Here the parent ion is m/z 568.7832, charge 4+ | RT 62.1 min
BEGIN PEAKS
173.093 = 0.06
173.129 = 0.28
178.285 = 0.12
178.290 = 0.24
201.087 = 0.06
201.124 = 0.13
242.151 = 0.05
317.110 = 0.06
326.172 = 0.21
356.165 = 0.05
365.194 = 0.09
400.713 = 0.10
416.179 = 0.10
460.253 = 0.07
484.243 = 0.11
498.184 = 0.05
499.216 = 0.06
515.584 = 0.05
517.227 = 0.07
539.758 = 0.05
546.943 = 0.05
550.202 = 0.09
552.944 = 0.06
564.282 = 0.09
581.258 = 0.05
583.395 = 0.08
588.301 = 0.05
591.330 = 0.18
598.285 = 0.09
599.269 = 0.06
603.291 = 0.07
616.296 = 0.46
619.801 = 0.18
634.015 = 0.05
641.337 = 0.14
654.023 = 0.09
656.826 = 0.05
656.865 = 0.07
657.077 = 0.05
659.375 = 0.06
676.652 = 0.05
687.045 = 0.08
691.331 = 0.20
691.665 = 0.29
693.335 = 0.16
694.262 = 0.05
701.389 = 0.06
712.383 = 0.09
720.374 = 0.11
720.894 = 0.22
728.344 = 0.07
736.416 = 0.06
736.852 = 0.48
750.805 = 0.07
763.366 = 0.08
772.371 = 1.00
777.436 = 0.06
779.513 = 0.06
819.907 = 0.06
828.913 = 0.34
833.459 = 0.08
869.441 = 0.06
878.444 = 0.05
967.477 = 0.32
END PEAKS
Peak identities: y9+ 967.477; y9++ 484.243; y11++ +E(me)Q 619.801; y12++ +F 693.335; y13++ +S 736.852; y14++ +A 772.371; y15++ +I 828.913; y15+++ 552.944; y16++ +V 878.444; y19+++ +DSN 691.331; b2+ +SL 201.124; b5+ +DSN 517.227; b6+ +V 616.296; y4-NH3++ 173.093; y10-NH3++ 539.758; y13-NH3++ 728.344; y14-H2O++ 763.366; y15-H2O++ 819.907; b5-H2O+ 499.216; b6-H2O+ 598.285; b6-NH3+ 599.269; b9-H2O+ 869.441; a2+ 173.129; a6+ 588.301; precursor-H2O++++ 564.282; int DSN 317.110; int DSNV 416.179; y19+++ isotope 691.665
Peptide: SLDSNVIASFE(me)QPFSHHGGTK [weak, 40%]
Precursor neutral mass: 2271.104 Da

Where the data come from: Source organism: Escherichia coli. Conditions of this sample: fraction: peptide SEC fraction 8. Digestion enzyme: trypsin. Peptides were fragmented with HCD and the spectra were recorded on Orbitrap Fusion Lumos.